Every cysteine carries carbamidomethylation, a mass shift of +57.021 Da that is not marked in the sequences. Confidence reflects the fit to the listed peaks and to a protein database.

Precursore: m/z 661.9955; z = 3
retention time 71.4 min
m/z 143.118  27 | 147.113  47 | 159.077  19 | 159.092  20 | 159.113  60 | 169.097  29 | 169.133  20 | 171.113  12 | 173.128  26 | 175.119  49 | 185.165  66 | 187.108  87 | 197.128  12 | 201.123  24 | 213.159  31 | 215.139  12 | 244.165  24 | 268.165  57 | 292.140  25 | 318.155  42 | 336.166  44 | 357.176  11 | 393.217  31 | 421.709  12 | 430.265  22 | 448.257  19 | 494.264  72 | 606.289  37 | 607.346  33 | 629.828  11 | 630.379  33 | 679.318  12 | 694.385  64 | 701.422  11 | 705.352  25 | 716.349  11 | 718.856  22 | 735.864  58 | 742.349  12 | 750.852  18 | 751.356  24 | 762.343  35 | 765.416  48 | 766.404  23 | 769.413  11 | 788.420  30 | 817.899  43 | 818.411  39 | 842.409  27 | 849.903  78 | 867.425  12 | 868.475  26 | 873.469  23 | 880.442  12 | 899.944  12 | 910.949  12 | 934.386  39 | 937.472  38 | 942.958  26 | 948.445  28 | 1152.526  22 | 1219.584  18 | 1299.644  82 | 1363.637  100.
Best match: VSVPTHPDDVGDASLTM(ox)VK [0.99]
PTMs: oxidation on M17 | Molecular formula: C84H138N22O31S | Intensity explained: 64% | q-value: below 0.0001 | From protein: Versican core protein (Vcan, Q62059) | Species: Mus musculus | Measured neutral mass: 1982.965 Da | Order taken from the database: P4-T5, P7-D9, M17-V18
Identified fragments: 147.113 -> y1 | 159.077 -> int. AS | 159.113 -> a2 | 169.097 -> b2-18 | 169.133 -> int. VP-28 | 173.128 -> int. SL-28 | 187.108 -> b2 | 197.128 -> int. VP | 201.123 -> int. SL | 215.139 -> int. LT | 268.165 -> b3-18 | 318.155 -> int. PTH-18 | 336.166 -> int. PTH | 393.217 -> y3 | 430.265 -> y4-64 | 494.264 -> y4 | 607.346 -> y5 | 630.379 -> y6-64 | 694.385 -> y6 | 701.422 -> y7-64 | 718.856 -> y14-64^2 | 742.349 -> y14-17^2 | 750.852 -> y14^2 | 751.356 -> y14^2 13C | 765.416 -> y7 | 817.899 -> y16-64^2 | 849.903 -> y16^2 | 873.469 -> y9-64 | 880.442 -> y8 | 910.949 -> y18-64^2 | 937.472 -> y9 | 942.958 -> y18^2 | 948.445 -> b9 | 1299.644 -> y13-64 | 1363.637 -> y13

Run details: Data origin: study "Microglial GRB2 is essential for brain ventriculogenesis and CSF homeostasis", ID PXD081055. Sample organism: Mus musculus. The study asks how loss of the adaptor protein GRB2 in microglia affects brain development and cerebrospinal fluid homeostasis. Whole brains from control (Grb2 fl/fl) mice and hydrocephalic mice with microglia-specific Grb2 deletion (Cx3cr1-Cre Grb2 fl/fl) were compared by label-free proteomics. Recorded for this sample: material: whole brain; genotype: wild type (Grb2 fl/fl control). The proteins underwent trypsin digestion. Peptides were fragmented with HCD and the spectra were recorded on Q Exactive Plus.